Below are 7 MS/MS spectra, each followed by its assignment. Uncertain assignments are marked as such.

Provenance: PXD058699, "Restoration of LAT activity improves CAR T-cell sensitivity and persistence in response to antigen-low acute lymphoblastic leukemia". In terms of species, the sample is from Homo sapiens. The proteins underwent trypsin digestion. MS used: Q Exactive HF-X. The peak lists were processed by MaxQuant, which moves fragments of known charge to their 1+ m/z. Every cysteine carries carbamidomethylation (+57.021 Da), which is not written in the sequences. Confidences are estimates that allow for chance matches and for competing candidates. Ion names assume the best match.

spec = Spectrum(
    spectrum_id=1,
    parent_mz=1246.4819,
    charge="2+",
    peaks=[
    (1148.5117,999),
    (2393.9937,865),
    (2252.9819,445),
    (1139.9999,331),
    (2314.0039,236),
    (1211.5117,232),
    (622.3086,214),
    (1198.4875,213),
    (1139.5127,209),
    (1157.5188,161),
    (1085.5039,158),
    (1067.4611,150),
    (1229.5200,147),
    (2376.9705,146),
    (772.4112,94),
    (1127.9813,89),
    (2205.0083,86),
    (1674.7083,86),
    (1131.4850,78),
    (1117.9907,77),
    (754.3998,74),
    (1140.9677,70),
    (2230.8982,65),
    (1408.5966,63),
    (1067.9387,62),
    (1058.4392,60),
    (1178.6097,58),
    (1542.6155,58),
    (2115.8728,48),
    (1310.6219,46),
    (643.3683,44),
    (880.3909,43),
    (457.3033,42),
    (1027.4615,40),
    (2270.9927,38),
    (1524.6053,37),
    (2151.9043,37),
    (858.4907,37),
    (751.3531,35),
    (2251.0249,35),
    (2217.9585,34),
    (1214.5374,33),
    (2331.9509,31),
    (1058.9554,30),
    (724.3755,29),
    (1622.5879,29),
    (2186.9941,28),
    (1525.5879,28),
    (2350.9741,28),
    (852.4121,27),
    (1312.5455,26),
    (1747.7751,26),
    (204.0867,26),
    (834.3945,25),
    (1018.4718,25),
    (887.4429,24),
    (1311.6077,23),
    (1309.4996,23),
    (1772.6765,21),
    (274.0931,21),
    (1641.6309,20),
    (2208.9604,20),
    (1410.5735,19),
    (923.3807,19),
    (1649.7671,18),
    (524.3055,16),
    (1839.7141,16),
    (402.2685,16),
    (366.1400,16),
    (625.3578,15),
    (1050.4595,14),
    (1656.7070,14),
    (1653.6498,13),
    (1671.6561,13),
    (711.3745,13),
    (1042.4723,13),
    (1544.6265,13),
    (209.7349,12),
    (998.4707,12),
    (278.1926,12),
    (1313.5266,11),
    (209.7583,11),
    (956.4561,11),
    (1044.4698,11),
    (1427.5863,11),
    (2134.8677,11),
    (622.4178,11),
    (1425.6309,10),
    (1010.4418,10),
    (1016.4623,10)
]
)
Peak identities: b10-H3PO4 1211.51; b5 622.31; y10-H3PO4 1085.50; y7 772.41; y7-H2O 754.40; y6 643.37; b7 880.39; y4 457.30; b8 1027.46; b6 751.35; b13-H3PO4 1622.59; y8 887.44; b10 1309.50; y15-H3PO4 1772.68; y6-H2O 625.36; y9-H2O 998.47; b8-NH3 1010.44
Match: R[Label:13C(6)]IACDEEFS[Phospho]DS[Phospho]EDEGEGGR[Label:13C(6)]R[Label:13C(6)]
Assignment confidence: 99%

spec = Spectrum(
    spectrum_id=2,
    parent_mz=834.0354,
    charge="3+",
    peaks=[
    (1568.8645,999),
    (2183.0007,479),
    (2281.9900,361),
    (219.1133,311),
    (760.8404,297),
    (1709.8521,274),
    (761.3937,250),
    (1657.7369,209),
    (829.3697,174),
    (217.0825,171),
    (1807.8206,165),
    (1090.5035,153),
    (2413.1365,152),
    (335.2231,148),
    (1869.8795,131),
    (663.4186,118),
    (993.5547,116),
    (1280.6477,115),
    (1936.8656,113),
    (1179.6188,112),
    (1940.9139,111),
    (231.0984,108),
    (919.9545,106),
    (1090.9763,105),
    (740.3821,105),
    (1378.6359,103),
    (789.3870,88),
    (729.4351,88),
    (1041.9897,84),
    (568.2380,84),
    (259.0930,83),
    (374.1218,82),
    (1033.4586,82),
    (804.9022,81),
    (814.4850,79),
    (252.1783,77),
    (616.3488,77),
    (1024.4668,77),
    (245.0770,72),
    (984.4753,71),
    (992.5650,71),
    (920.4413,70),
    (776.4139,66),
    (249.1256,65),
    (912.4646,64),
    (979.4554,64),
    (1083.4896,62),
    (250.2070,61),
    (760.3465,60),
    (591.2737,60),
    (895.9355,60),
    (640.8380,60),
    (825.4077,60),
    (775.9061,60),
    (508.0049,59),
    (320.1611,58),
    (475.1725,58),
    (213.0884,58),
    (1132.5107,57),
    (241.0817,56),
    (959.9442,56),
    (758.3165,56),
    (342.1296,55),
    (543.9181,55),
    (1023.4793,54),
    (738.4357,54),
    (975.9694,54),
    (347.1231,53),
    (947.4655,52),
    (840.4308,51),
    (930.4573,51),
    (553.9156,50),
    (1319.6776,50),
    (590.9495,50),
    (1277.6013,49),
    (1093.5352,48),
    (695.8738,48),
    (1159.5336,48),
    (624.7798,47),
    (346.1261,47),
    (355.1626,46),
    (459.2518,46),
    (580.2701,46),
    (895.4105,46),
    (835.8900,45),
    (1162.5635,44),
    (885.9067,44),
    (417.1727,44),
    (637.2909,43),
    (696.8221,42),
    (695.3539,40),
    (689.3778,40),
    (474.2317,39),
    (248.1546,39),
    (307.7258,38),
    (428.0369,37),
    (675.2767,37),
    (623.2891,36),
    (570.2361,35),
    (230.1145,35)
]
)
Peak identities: y20 2281.99; b2 219.11; y16-H3PO4 1709.85; y6 761.39; y16 1807.82; y3 335.22; y6-H3PO4 663.42; y9-H3PO4 993.55; y12-H3PO4 1280.65; y17 1936.87; y11-H3PO4 1179.62; y17-H3PO4 2+ 919.95; y19 2+ 1090.98; y14-H3PO4 2+ 740.38; y12 1378.64; y19-H3PO4 2+ 1041.99; int(DEE) 374.12; y18 2+ 1033.46; y15-H3PO4 2+ 804.90; y18-H2O 2+ 1024.47; y18-H3PO4 2+ 984.48; y12-H3PO4 2+ 640.84; b3 320.16; y17-H2O 2+ 959.94; y7 947.47; y7-NH3 930.46; y11 1277.60; int(TDE) 346.13; y16-H2O 2+ 895.41; b4-H2O 417.17
Match: AFTDEETEAQTGEGSWPR[Label:13C(6)]S[Phospho]PSK[Label:2H(4)]
Assignment confidence: 98%

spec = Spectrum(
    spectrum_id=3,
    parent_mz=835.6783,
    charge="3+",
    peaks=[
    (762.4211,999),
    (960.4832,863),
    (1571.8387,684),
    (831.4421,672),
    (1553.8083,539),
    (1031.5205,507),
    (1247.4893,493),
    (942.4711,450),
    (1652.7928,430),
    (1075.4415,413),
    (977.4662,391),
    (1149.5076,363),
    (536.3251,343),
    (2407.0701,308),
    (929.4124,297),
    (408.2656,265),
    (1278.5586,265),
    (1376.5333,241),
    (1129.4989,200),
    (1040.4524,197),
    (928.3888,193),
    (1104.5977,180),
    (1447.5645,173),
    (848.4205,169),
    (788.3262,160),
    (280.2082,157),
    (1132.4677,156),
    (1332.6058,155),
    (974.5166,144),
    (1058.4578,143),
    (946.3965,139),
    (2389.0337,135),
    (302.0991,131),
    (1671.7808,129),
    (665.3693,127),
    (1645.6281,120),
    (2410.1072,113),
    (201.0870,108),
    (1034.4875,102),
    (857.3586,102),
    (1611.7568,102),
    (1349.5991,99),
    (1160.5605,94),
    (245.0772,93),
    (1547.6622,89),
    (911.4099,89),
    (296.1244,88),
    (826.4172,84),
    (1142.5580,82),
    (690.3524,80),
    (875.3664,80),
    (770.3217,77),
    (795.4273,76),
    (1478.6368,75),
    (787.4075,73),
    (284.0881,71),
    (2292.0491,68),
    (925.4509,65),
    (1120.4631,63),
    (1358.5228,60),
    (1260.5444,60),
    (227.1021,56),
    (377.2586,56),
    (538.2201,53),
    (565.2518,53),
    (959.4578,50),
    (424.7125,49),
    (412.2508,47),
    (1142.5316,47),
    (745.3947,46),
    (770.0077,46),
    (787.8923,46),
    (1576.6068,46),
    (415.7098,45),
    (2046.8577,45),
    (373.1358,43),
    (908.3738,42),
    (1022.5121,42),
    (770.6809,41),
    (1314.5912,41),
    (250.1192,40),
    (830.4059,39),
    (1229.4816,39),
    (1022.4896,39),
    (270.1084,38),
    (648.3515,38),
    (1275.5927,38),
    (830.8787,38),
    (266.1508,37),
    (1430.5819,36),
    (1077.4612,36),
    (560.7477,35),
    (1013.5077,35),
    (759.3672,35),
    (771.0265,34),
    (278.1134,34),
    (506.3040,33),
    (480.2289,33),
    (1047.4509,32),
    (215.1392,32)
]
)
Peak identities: y6 762.42; y8-H3PO4 960.48; y7-H3PO4 831.44; y9-H3PO4 1031.52; b11 1247.49; b9 1075.44; b9-H3PO4 977.47; b11-H3PO4 1149.51; y4 536.33; y7 929.41; y3 408.27; b12-H3PO4 1278.56; b12 1376.53; y9 1129.50; y8-H2O 1040.45; b8-H2O 928.39; b13 1447.56; b8-H3PO4 848.42; b6 788.33; y2 280.21; b10 1132.47; y12-H3PO4 1332.61; y8 1058.46; b8 946.40; int(EGD) 302.10; y5 665.37; b15-H3PO4 1645.63; int(AE) 201.09; b10-H3PO4 1034.49; b7-H2O 857.36; b13-H3PO4 1349.60; y10-H3PO4 1160.56; int(DE) 245.08; y7-H2O 911.41; b6-H3PO4 690.35; b7 875.37; b6-H2O 770.32; b14-H3PO4 1478.64; int(EGD-H2O) 284.09; b12-H2O 1358.52; int(PE) 227.10; b3 377.26; b9 2+ 538.22; y9 2+ 565.25; b8-H3PO4 2+ 424.71; y6-NH3 745.39; b14 1576.61; int(AEGD) 373.14; b11-H2O 1229.48; y11-H3PO4 1275.59; y12 1430.58; b4 506.30; a9 1047.45; b2 215.14
Match: TLR[Label:13C(6)]ES[Phospho]DSAEGDEAES[Phospho]PEQQVR[Label:13C(6)]
Assignment confidence: 99%

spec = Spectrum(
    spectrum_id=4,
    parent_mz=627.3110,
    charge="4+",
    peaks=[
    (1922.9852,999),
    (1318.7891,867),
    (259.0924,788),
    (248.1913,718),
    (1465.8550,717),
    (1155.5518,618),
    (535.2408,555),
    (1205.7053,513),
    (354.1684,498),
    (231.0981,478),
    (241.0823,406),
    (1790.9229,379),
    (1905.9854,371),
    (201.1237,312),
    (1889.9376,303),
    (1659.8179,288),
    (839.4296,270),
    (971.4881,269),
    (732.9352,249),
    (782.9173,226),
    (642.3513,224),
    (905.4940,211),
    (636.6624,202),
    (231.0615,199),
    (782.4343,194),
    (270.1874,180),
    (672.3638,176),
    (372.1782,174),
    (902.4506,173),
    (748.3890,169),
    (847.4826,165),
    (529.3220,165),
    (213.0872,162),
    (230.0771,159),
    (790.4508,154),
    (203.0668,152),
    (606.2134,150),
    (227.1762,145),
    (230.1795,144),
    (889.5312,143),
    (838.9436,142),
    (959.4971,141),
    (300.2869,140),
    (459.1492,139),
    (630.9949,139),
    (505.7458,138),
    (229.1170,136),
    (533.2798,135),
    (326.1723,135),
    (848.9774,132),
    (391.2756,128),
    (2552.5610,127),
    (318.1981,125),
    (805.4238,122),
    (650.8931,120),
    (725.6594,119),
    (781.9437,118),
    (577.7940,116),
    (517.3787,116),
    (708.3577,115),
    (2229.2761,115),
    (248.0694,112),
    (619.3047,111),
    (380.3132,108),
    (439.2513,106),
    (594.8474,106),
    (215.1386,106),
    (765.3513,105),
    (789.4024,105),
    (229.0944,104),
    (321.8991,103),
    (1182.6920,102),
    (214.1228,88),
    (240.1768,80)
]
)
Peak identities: y12-H3PO4 1318.79; b2 259.09; y2 248.19; y13-H3PO4 1465.86; y11-H3PO4 1205.71; b3-H2O 354.17; a2 231.10; b2-H2O 241.08; y16-NH3 1889.94; y14 2+ 839.43; y13 2+ 782.43; b3 372.18; y15-H3PO4 2+ 847.48; y14-H3PO4 2+ 790.45; y2-H2O 230.18; y8 889.53; int(DDNN) 459.15; y4 517.38; y3 380.31
Match: EELLDDNNFIS[Phospho]DK[Label:2H(4)]ESGVHK[Label:2H(4)]PK[Label:2H(4)]
Assignment confidence: 85%
Close rivals: EELLDDNNFISDK[Label:2H(4)]ES[Phospho]GVHK[Label:2H(4)]PK[Label:2H(4)] (prob. 15%)

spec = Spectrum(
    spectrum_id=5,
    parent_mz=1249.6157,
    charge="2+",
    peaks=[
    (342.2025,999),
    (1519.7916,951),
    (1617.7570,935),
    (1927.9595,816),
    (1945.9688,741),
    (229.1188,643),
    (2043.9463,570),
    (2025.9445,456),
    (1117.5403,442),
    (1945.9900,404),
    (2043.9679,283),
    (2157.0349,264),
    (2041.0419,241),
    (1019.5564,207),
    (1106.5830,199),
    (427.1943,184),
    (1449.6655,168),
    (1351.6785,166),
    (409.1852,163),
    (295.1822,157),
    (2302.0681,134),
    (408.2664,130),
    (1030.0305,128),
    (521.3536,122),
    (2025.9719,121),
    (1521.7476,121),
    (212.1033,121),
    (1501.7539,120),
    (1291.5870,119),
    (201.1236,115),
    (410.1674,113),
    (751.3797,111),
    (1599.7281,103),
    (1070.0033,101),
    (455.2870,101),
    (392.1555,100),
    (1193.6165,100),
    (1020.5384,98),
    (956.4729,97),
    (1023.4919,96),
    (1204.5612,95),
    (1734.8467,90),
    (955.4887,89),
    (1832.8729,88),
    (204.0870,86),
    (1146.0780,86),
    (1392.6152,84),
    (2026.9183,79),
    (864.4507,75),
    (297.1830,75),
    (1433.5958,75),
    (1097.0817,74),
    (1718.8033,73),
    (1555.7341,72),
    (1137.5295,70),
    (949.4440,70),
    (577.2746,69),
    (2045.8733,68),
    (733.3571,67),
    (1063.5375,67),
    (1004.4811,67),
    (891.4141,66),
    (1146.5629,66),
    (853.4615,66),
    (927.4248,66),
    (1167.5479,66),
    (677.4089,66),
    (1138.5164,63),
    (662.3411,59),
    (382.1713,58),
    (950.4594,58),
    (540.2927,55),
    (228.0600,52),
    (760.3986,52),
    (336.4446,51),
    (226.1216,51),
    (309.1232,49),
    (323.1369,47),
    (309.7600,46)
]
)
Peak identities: b3 342.20; y16-H3PO4 1519.79; y16 1617.76; y21-H3PO4 1945.97; b2 229.12; y21 2043.95; y21-H2O 2025.94; y10 1117.54; y22 2157.03; y10-H3PO4 1019.56; b12 1106.58; int(PNGGT) 427.19; y14 1449.67; y14-H3PO4 1351.68; y2 295.18; y3 408.27; y22-H3PO4 2+ 1030.03; y4 521.35; int(PN) 212.10; y12 1291.59; a2 201.12; y22-H2O 2+ 1070.00; b4 455.29; y12-H3PO4 1193.62; y11 1204.56; y21-NH3 2026.92; b9-NH3 864.45; y17 1718.80; y8 949.44; y6-H3PO4 677.41; y16-H3PO4 2+ 760.40
Match: DLILPNGGTPAGTSSPASSSS[Phospho]LLNR[Label:13C(6)]
Assignment confidence: 45%
Close rivals: DLILPNGGTPAGTSSPASSS[Phospho]SLLNR[Label:13C(6)] (prob. 40%); DLILPNGGTPAGTSSPASS[Phospho]SSLLNR[Label:13C(6)] (prob. 5%)

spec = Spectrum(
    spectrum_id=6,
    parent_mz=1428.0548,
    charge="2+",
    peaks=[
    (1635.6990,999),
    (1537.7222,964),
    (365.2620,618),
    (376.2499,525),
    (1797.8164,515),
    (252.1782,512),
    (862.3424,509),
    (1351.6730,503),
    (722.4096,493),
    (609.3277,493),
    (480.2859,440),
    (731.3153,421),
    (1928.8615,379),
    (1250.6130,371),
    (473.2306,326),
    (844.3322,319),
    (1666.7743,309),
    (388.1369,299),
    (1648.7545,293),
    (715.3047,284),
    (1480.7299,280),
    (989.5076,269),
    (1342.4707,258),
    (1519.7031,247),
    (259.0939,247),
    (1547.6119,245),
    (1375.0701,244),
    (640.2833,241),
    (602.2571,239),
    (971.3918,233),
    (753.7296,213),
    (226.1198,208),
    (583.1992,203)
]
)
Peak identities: y14-H3PO4 1635.70; y3 365.26; y2 252.18; b7 862.34; y6 722.41; y5 609.33; y4 480.29; b6 731.32; b4 473.23; b7-H2O 844.33; int(EEE) 388.14; int(EE) 259.09; y12 1547.61; b5 602.26
Match: TLEEEEMMEGETNFS[Phospho]S[Phospho]EIEDLAR[Label:13C(6)]
Assignment confidence: 55%
Close rivals: TLEEEEMMEGET[Phospho]NFS[Phospho]SEIEDLAR[Label:13C(6)] (prob. 30%); TLEEEEMMEGET[Phospho]NFSS[Phospho]EIEDLAR[Label:13C(6)] (prob. 15%)

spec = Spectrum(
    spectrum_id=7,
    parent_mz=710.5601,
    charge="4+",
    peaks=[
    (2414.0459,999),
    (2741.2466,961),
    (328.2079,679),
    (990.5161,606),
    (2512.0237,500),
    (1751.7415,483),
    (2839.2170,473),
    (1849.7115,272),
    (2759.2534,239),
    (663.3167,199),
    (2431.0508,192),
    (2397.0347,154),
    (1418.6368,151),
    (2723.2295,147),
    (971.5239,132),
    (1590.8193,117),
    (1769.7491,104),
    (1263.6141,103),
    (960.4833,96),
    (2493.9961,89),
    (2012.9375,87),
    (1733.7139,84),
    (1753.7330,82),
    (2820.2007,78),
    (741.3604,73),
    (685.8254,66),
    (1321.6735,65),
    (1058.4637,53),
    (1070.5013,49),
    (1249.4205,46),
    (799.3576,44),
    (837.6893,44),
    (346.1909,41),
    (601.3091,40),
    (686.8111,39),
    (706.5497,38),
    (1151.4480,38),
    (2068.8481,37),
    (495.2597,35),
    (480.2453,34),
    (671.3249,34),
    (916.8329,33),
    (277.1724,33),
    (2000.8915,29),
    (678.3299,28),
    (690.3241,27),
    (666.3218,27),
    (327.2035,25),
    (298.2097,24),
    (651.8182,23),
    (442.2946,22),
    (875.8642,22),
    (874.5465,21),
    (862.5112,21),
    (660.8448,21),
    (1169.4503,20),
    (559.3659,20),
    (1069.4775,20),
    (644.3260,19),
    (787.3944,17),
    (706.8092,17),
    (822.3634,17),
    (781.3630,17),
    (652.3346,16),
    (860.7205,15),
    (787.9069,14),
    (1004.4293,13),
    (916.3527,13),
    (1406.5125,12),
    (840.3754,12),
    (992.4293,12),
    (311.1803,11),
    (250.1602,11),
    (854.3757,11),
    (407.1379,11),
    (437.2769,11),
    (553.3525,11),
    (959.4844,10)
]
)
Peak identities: b21-H3PO4 2414.05; y2 328.21; y9 990.52; b21 2512.02; b14-H3PO4 1751.74; precursor 2839.22; b14 1849.71; y14 1590.82; b21-H2O 2494.00; y7 741.36; b9 1249.42; y20 3+ 799.36; b3-H3PO4 346.19; b9-H3PO4 1151.45; b2 277.17; b16-H3PO4 2000.89; y12 2+ 666.32; y14-NH3 2+ 787.39; b14-H2O 2+ 916.35; y2-NH3 311.18; int(SR[Label:13C(6)]) 250.16
Match: R[Label:13C(6)]NS[Phospho]CNQCNEPR[Label:13C(6)]PEDSR[Label:13C(6)]PSGGDFR[Label:13C(6)]
Assignment confidence: 90%